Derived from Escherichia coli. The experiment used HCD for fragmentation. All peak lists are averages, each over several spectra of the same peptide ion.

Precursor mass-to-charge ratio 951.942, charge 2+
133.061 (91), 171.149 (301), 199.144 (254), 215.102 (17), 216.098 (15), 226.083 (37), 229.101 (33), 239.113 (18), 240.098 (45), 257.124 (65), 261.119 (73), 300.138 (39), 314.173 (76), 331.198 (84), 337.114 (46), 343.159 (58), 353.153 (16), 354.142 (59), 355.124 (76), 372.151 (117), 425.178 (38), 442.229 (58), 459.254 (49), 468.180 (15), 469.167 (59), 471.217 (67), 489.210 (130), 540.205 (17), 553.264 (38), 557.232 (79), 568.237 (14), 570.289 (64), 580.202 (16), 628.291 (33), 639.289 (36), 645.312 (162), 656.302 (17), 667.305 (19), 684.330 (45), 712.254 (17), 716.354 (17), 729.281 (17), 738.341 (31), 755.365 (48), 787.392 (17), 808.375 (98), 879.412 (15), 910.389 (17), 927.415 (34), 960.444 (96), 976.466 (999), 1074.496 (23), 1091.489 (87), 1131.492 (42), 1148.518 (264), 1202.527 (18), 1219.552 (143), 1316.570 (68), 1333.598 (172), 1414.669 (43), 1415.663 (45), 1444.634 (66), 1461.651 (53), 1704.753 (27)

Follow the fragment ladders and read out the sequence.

Taking the precursor at m/z 951.942 with its charge of 2+, we get a neutral mass of 1901.869 Da.

For the y series, read from the C-terminus and start from water plus a proton (19.018):
y1 133.061: +114.043 = N
y(n) 261.119: +128.058 = tentatively Q, or A + G, order unknown
y(n) 489.210: +228.091 = tentatively M + P, or N + N, order unknown
y(n) 645.312: +156.102 = R
y(n) 808.375: +163.063 = Y
y(n) 879.412: +71.037 = A
y(n) 976.466: +97.054 = P
y(n) 1091.489: +115.023 = D
y(n) 1148.518: +57.029 = G
y(n) 1219.552: +71.034 = A
y(n) 1333.598: +114.046 = N
y(n) 1461.651: +128.053 = Q
Whole peptide (MH+) minus the last y ion: 441.23 = a gap, left open

b ions read from the N-terminal end; the starting point is a proton (1.007):
b2 199.144: +198.137 = tentatively V + V
b3 314.173: +115.029 = D
b4 442.229: +128.056 = Q
b5 570.289: +128.060 = Q
b6 684.330: +114.041 = N
b7 755.365: +71.035 = A
b9 927.415: +172.050 = tentatively D + G, order unknown
b(n) 1414.669: +487.254 = a gap, left open

These steps get as far as <gap 198.137>DQQNAGDPAYR<gap 228.091><gap 128.058>N, leaving the gaps open.

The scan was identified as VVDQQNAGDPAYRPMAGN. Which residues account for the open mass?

198.137 = VV (calculated 198.137)
228.091 = PM (calculated 228.093)
128.058 = AG (calculated 128.059)
Whole peptide: calculated 1901.869 Da, measured 1901.869.

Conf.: 99%
Fragment annotation: 133.061 = y1; 171.149 = a2; 199.144 = b2; 215.102 = internal-VD; 229.101 = internal-PM; 257.124 = internal-QQ; 261.119 = y3; 300.138 = internal-PMA; 314.173 = b3; 343.159 = internal-VDQ; 372.151 = internal-DQQ; 442.229 = b4; 471.217 = internal-VDQQ; 489.210 = y5; 553.264 = b5-NH3; 570.289 = b5; 628.291 = y6-NH3; 645.312 = y6; 667.305 = y13 2+; 684.330 = b6; 716.354 = internal-PAYRPM; 738.341 = b7-NH3; 755.365 = b7; 808.375 = y7; 879.412 = y8; 910.389 = b9-NH3; 927.415 = b9; 976.466 = y9; 1091.489 = y10; 1131.492 = y11-NH3; 1148.518 = y11; 1202.527 = y12-NH3; 1219.552 = y12; 1316.570 = y13-NH3; 1333.598 = y13; 1414.669 = b13; 1415.663 = b13 iso1; 1444.634 = y14-NH3; 1461.651 = y14